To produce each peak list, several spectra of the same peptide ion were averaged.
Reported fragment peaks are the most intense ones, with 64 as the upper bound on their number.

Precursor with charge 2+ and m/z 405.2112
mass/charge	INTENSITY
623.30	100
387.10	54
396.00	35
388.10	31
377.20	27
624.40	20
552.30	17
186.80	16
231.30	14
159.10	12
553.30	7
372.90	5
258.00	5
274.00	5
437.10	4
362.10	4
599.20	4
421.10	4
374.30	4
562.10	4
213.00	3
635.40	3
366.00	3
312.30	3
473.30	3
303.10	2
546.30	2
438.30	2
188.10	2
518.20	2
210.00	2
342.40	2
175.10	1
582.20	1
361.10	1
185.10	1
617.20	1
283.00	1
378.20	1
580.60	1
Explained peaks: 274.00 is y2 +VR | 437.10 is y3 +Y | 552.30 is y4 +D | 623.30 is y5 +A | 186.80 is b2 +SV | 258.00 is b3 +A | 372.90 is b4 +D | 159.10 is a2 | 396.00 is precursor-H2O++ | 553.30 is y4 13C | 624.40 is y5 13C
Shortlist:
1. SVADYVR [99%]
Theoretical neutral mass: 808.4079 Da | Bonds covered: 4 of 6

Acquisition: The sample was prepared from Escherichia coli. Note that fragmentation was by CID. Fragments were measured at unit resolution, so match them within 0.5 m/z.